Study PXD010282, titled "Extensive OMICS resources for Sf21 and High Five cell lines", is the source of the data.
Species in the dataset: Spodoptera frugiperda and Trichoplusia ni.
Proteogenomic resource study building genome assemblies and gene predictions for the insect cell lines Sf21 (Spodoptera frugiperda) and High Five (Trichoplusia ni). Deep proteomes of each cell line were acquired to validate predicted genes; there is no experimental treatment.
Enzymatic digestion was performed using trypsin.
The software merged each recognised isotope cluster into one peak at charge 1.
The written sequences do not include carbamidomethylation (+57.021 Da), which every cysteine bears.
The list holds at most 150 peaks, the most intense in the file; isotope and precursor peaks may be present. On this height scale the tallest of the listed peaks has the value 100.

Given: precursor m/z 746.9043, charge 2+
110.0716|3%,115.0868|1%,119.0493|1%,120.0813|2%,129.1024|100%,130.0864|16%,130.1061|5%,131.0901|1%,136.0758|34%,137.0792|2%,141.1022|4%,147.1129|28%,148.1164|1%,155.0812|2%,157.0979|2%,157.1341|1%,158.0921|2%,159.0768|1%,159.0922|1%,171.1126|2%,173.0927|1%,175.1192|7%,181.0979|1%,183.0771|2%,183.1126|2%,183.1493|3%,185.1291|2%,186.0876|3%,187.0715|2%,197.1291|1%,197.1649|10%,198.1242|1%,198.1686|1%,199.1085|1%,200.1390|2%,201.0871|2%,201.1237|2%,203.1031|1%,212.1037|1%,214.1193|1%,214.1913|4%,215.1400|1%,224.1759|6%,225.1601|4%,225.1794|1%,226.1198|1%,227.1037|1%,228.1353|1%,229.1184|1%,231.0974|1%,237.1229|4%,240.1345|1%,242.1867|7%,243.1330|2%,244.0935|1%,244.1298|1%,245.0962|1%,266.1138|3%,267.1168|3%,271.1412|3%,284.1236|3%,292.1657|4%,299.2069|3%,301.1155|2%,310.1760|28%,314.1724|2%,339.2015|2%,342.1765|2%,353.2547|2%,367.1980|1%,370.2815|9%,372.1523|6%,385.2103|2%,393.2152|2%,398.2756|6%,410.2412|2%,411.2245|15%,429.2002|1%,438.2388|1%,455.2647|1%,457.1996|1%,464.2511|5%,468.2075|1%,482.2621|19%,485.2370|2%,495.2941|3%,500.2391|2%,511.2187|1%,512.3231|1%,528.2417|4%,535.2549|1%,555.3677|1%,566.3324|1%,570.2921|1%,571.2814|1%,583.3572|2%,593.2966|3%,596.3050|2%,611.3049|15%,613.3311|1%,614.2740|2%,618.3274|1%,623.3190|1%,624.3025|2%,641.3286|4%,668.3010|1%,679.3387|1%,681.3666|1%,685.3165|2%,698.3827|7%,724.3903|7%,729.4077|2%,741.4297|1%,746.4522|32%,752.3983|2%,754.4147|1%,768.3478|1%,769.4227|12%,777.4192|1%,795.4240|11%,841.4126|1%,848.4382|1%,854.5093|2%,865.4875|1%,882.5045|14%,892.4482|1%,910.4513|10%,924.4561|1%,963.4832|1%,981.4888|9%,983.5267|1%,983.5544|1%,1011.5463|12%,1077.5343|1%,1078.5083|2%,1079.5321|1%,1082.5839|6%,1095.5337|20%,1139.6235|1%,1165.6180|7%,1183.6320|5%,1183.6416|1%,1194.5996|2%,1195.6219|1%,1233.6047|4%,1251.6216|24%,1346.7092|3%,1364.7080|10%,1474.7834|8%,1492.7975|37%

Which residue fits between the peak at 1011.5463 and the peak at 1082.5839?
The spacing comes out at 71.0376. That corresponds to alanine (A), residue mass 71.0371.

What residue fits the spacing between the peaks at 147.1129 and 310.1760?
Delta = 163.0631; match: tyrosine (Y) (residue mass 163.0633).

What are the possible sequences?
KLGVNADAIEATYK
ID confidence: 99%

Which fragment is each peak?
  129.10 y1-H2O
  130.09 y1-NH3
  130.11 y1-H2O M+1
  131.09 y1-NH3 M+1
  136.08 imm Y
  137.08 imm Y M+1
  147.11 y1
  148.12 y1 M+1
  155.08 int. AT-H2O
  157.10 int. GV
  157.13 int. AI-CO
  158.09 int. NA-CO
  159.08 int. AD-CO
  171.11 int. LG
  173.09 int. AT
  183.08 int. EA-H2O
  185.13 int. AI
  186.09 int. NA
  187.07 int. AD
  201.09 int. EA
  214.12 int. VN
  214.19 a2
  215.14 int. IE-CO
  224.18 b2-H2O
  225.16 b2-NH3
  225.18 b2-H2O M+1
  242.19 b2
  243.13 int. IE
  271.14 int. GVN
  292.17 y2-H2O
  299.21 b3
  301.12 int. NAD
  310.18 y2
  314.17 int. AIE
  342.18 int. GVNA
  370.28 a4
  372.15 int. NADA
  385.21 b8^2
  393.22 y3-H2O
  398.28 b4
  411.22 y3
  429.20 int. DAIE
  464.25 y4-H2O
  482.26 y4
  495.29 b5-NH3
  512.32 b5
  566.33 b6-NH3
  583.36 b6
  593.30 y5-H2O
  611.30 y5
  698.38 b7
  724.39 y6
  741.43 a8
  752.40 b8-NH3
  769.42 b8
  777.42 y7-H2O
  795.42 y7
  854.51 a9
  882.50 b9
  892.45 y8-H2O
  910.45 y8
  963.48 y9-H2O
  981.49 y9
  983.55 a10
  1011.55 b10
  1078.51 y10-NH3
  1082.58 b11
  1095.53 y10
  1165.62 b12-H2O
  1183.63 b12
  1194.60 y11
  1233.60 y12-H2O
  1251.62 y12
  1346.71 b13
  1364.71 y13
  1492.80 precursor

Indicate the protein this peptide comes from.
Large ribosomal subunit protein uL18 (LOC118262797, A0A2H1W0H4, Spodoptera frugiperda), residues 228 to 241.

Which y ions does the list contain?
y1, y2, y3, y4, y5, y6, y7, y8, y9, y10, y11, y12 and y13.